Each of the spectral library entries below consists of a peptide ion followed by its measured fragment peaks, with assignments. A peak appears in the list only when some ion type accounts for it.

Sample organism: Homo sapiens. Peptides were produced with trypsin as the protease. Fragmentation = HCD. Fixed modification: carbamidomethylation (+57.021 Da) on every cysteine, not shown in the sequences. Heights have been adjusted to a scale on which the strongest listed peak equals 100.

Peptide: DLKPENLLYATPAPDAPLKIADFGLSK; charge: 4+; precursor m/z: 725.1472
120.081 16 imm(F)
129.102 73 y1-H2O
136.075 100 imm(Y)
141.102 18 int PA-CO
147.112 13 y1
169.097 23 int PA
171.112 7 int GL
173.092 8 int AT
201.123 13 a2
207.112 6 int YA-CO
213.087 9 int PD
234.144 19 y2
235.107 17 int YA
284.124 17 int APD
336.155 9 int YAT
341.144 8 int PEN
381.175 9 int PAPD
404.249 6 y4
405.722 8 b7²⁺
454.229 10 int PENL
462.263 10 b8²⁺
547.306 9 y16³⁺
551.319 27 y5
567.314 10 int PENLL
630.371 24 y12²⁺
666.345 7 y6
680.319 6 b6-NH3
697.348 27 b6
730.372 7 int PENLLY
736.409 84 y14²⁺
771.929 13 y15²⁺
772.428 17 y22³⁺
793.410 9 b7-NH3
810.433 53 b7
820.454 90 y16²⁺
850.463 14 y8
870.980 18 y17²⁺
897.486 8 y18-H2O²⁺
906.496 18 y18²⁺
923.517 43 b8
978.563 8 y9
979.030 7 y19-H2O²⁺
979.517 6 y19-NH3²⁺
988.024 10 y19²⁺
1086.575 8 b9
1157.611 6 b10
1188.700 21 y11
1259.724 8 y12
1471.796 13 y14
Est. probability: 99%

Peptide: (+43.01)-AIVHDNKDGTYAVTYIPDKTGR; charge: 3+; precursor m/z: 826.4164
136.075 16 imm(Y)
175.118 9 y1
200.139 5 a2
228.133 19 b2
235.107 5 int YA
237.123 7 int TY-CO
265.117 5 int TY
327.202 5 b3
333.187 4 y3
337.184 15 y6²⁺
341.181 3 int PDK
393.725 4 y7²⁺
461.281 29 y4
464.260 6 b4
538.759 3 b10-H2O²⁺
576.310 6 y5
579.288 5 b5
620.288 4 b11-H2O²⁺
655.804 4 b12-H2O²⁺
656.339 6 y6-NH3
664.810 6 b12²⁺
673.360 100 y6
693.330 4 b6
705.840 3 b13-NH3²⁺
706.335 3 b13-NH3²⁺ isotope
755.866 6 b14-H2O²⁺
786.444 22 y7
936.445 4 b8
949.507 30 y8
1007.492 3 y18²⁺
1008.981 4 b18²⁺
1050.555 46 y9
1076.024 6 y19²⁺
1149.622 16 y10
1220.659 9 y11
1328.616 3 b12
Est. probability: 99%

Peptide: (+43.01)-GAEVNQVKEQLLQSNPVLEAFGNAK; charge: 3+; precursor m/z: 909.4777
120.080 21 imm(F)
129.102 45 y1-H2O
130.086 11 y1-NH3
147.113 20 y1
169.133 28 int PV-CO
172.071 33 b2
197.128 26 int PV
201.086 17 int AE
201.123 11 y2-NH3
218.149 16 y2
242.149 22 int QL
243.108 14 int NQ
243.133 11 int LE
258.108 34 int EQ
301.113 100 b3
310.212 11 int PVL
311.170 15 int NPV
332.192 12 y3
342.177 26 int VNQ
372.187 13 y4-NH3
389.214 38 y4
400.181 47 b4
439.254 13 int PVLE
510.291 13 int PVLEA
523.286 18 y10²⁺
536.281 38 y5
563.779 16 b10²⁺
607.318 52 y6
620.317 12 b11²⁺
642.282 30 b6
736.360 43 y7
741.350 39 b7
849.444 61 y8
948.514 13 y9
998.489 13 b9
1045.566 91 y10
1126.544 31 b10
1159.610 15 y11
1239.624 14 b11
1240.630 15 b11 isotope
1246.638 17 y12
1247.640 21 y12 isotope
Est. probability: 99%